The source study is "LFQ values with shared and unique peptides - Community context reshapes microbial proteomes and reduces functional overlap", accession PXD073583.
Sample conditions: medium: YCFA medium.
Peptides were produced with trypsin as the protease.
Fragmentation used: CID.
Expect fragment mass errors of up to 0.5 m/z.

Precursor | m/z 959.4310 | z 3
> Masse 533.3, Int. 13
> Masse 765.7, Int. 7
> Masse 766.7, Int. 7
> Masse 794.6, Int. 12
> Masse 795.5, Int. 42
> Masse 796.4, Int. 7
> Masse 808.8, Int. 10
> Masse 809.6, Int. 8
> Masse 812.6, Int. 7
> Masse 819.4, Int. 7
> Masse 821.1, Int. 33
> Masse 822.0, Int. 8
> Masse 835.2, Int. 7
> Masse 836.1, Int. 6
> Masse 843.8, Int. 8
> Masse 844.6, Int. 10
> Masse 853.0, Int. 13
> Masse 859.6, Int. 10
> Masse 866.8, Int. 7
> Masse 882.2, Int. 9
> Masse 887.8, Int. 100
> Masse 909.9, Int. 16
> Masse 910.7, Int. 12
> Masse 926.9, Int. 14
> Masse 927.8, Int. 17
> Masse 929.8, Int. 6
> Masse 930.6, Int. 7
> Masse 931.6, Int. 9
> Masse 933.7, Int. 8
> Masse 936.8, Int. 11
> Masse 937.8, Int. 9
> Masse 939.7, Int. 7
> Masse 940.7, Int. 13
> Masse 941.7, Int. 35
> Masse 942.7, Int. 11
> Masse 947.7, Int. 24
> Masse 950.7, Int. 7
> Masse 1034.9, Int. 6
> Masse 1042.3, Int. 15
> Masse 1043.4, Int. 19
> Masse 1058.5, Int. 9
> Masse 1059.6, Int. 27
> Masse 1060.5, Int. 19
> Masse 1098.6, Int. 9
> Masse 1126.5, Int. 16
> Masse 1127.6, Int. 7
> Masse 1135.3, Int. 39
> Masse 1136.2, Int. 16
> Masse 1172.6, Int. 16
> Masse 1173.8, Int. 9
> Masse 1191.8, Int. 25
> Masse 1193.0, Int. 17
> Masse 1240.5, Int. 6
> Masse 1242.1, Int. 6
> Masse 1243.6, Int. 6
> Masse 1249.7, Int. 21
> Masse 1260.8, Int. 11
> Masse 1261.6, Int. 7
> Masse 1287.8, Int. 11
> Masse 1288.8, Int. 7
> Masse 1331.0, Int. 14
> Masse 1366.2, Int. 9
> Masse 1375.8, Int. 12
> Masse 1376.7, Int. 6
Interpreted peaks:
ion	m/z
y4	533.3
y8	1059.6
y10	1287.8
y12++	765.7
y13++	808.8
y14++	859.6
y19++	1135.3
y20++	1191.8
y22++	1331.0
y22+++	887.8
b8	930.6
b9	1058.5
b15++	853.0
b11-NH3	1243.6
y6 or b14++	795.5
y9 or b20++	1172.6
y8 M+1	1060.5
y10 M+1	1288.8
Likeliest peptide: TDYDLGQHQTTSNQDLTYFDEEKK (confidence 0.99)
Bonds covered: 12 of 23
Precursor neutral mass: 2875.271 Da
Residues the ladder does not order: T1-D2, Y3-D4, G6-H8, N13-Q14, T17-D20, E21-K24